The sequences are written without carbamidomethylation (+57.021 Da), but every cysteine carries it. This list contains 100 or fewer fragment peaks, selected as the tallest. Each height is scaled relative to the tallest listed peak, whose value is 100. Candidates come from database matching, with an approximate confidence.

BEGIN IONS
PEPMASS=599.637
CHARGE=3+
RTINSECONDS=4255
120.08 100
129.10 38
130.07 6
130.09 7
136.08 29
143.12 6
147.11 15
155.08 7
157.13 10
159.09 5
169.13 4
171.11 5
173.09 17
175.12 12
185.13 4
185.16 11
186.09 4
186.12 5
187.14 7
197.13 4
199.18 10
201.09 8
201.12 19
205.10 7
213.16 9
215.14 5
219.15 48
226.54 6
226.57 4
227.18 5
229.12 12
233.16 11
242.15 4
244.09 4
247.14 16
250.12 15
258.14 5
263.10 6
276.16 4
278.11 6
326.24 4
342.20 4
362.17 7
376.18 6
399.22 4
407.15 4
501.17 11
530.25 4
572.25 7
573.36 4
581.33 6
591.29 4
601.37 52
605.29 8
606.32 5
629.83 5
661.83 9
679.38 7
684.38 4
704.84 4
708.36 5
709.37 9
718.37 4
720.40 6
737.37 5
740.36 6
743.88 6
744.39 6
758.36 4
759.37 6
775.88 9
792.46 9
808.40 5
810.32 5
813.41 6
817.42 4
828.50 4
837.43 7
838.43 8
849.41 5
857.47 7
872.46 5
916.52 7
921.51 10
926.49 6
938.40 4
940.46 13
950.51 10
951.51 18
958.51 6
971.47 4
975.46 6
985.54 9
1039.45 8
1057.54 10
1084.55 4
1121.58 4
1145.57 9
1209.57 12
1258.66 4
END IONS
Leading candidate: VFDIIGLTKEEM(+15.99)EEK
ID confidence: very high, 99%
Alternative assignments: none found
PTMs: oxidation on M12; Calculated monoisotopic mass: 1795.8914 Da; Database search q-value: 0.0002; Protein match: Aspartate--tRNA ligase (aspS, H9UEJ4); Location: 488-502; Protein's organism: Fervidobacterium pennivorans; Order not fixed by the main ion series: G6-L7, E10-E13
Peak assignments:
120.08,imm(F)
129.10,y_1-H2O
130.09,y_1-NH3
147.11,y_1
219.15,a_2
247.14,b_2
258.14,y_2-H2O
276.16,y_2
342.20,internal DII
362.17,b_3
376.18,internal FDI
399.22,internal DIIG
605.29,y_10++
629.83,y_11-CH4SO++
661.83,y_11++
709.37,y_12-H2O++
718.37,y_12++
743.88,y_13-CH4SO++
744.39,y_13-CH4SO++ isotope
775.88,y_13++
810.32,y_6
817.42,y_14-CH4SO++
849.41,y_14++
938.40,y_7
975.46,y_8-CH4SO
1039.45,y_8
1145.57,y_10-CH4SO
1209.57,y_10
1258.66,y_11-CH4SO

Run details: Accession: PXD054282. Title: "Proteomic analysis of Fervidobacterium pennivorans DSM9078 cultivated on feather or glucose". The sample analysed here came from Fervidobacterium pennivorans DSM 9078. Sample conditions: strain: DSM 9078; genome: CP003260. The protein sample was treated with trypsin for digestion. Instrument of acquisition: Orbitrap Exploris 480.